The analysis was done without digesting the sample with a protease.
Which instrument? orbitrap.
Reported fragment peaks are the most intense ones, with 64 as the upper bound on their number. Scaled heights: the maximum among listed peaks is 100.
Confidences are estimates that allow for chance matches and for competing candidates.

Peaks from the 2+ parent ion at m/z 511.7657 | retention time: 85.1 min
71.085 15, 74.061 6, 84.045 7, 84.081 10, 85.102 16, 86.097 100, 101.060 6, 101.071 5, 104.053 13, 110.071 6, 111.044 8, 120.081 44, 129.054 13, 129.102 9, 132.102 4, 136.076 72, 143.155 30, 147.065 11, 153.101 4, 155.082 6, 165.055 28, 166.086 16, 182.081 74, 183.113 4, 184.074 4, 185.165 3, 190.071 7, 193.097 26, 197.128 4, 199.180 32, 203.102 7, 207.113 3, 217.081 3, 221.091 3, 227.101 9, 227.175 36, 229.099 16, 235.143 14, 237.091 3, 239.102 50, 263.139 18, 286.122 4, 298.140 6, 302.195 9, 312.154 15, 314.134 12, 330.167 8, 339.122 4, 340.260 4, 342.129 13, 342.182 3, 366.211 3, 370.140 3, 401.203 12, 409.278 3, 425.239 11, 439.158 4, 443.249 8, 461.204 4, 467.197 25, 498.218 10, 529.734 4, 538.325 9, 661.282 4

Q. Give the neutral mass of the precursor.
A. 1021.517 Da, which is the difference m/z − 1.00728 multiplied by 2.

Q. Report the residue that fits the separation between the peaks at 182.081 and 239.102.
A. For a gap of 57.021, the match is glycine (G), with residue mass 57.021.

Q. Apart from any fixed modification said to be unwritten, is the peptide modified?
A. None to report.

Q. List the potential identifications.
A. IIISEPMGY - very strong

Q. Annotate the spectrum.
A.
mz,ion
84.045,imm. E-H2O
86.097,imm. L/I
104.053,imm. M
136.076,imm. Y
182.081,y1
199.180,a2
217.081,internal-SE
221.091,y2-H2O
227.101,internal-EP
227.175,b2
229.099,internal-PM
239.102,y2
286.122,internal-PMG
312.154,internal-ISE-H2O
314.134,internal-SEP
330.167,internal-ISE
340.260,b3
370.140,y3
409.278,b4-H2O
443.249,internal-IISE
467.197,y4
538.325,b5-H2O